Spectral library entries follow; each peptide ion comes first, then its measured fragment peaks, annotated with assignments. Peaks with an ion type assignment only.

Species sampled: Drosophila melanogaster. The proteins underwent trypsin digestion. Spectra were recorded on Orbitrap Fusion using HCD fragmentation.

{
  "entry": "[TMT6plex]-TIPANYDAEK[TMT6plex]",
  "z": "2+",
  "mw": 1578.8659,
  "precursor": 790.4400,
  "x": [230.169,331.217,376.275,1136.579,444.302,576.355,416.307,505.320,303.222,1004.522,612.391,726.432,691.381],
  "ab": [100,56,41,35,26,22,15,11,11,8,7,7,6],
  "label": ["tag ion","b1","y1","y8","b2","y3","a2","y2","a1","b7","b4","b5","y4"]
}
ID confidence: 99%

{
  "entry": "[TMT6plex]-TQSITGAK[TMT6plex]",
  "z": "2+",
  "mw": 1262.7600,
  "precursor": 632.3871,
  "x": [230.170,605.381,546.308,504.334,331.217,376.275,459.276,805.497,659.391,760.439,303.222,933.556,817.461,888.499,447.312,718.465,518.312,623.381,916.529,431.281,528.297,860.503,799.451],
  "ab": [100,51,42,33,31,28,27,26,23,20,17,17,17,15,14,13,12,10,9,8,6,6,5],
  "label": ["tag ion","y4","b3","y3","b1","y1","b2","y6","b4","b5","a1","y7","b6","b7","y2","y5","a3","precursor-H2O++","y7-NH3","a2","b3-H2O","a7","b6-H2O"]
}
ID confidence: 99%

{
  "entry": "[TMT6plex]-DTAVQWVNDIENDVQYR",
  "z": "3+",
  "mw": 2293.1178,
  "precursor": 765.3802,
  "x": [159.091,744.408,517.282,616.350,565.309,923.419,1266.579,175.119,446.245,1265.572,716.414,794.379,930.489,1036.503,230.170,230.077,466.240,338.182,136.075,489.286,329.145,345.197,588.356,680.337,1152.535,1151.533,1248.549,228.134,359.119,158.092,343.161,902.494],
  "ab": [100,86,61,55,21,20,18,17,14,13,12,12,11,11,10,10,9,9,9,9,9,8,8,6,5,5,5,5,5,5,4,4],
  "label": ["immonium W","b5","b3","b4","y4","y7","y10 isotope","y1","b2","y10","a5","y6","b6","y8","tag ion","internal-ND","y3","y2","immonium Y","a3","internal-VND","b1","a4","y5","y9 isotope","y9","y10-NH3","internal-VQ","internal-END","y1-NH3","internal-NDI","a6"]
}
ID confidence: 99%